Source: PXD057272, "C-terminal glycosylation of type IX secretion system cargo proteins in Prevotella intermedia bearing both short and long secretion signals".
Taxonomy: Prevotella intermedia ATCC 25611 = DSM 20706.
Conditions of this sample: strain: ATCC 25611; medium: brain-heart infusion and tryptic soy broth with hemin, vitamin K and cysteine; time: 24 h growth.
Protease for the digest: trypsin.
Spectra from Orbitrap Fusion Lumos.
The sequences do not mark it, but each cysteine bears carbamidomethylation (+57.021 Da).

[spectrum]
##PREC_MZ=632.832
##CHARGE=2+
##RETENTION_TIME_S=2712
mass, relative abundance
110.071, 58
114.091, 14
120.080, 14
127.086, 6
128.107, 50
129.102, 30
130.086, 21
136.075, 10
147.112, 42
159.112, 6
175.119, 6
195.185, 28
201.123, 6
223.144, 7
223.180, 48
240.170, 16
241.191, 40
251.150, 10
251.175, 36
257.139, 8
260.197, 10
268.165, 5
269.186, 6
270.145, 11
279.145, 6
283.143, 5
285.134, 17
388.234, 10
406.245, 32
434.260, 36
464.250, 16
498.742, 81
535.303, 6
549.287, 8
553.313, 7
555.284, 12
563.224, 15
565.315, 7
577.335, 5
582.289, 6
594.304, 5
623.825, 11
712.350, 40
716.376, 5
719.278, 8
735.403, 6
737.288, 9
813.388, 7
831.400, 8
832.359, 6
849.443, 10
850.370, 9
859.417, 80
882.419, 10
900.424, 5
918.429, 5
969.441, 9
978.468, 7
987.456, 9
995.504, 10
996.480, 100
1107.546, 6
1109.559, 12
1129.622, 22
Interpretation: [Acetyl]-LLHFYDSSIK - moderate, 75%
Observed mass: 1263.649 Da
Annotation:
mz,ion
147.112,y1 +K
260.197,y2 +I
434.260,y4 +SS
549.287,y5 +D
712.350,y6 +Y
859.417,y7 +F
996.480,y8 +H
498.742,y8^2+
1109.559,y9 +L
555.284,y9^2+
269.186,b2 +[Acetyl]-LL
406.245,b3 +H
553.313,b4 +F
716.376,b5 +Y
831.400,b6 +D
918.429,b7 +S
129.102,y1-H2O
130.086,y1-NH3
978.468,y8-H2O
251.175,b2-H2O
388.234,b3-H2O
535.303,b4-H2O
813.388,b6-H2O
900.424,b7-H2O
987.456,b8-H2O
128.107,a1
241.191,a2
623.825,precursor-H2O^2+
201.123,int(SI)
251.150,int(LH)
257.139,int(HF-CO)
285.134,int(HF)
563.224,int(HFYD)
110.071,Imm-H
120.080,Imm-F
136.075,Imm-Y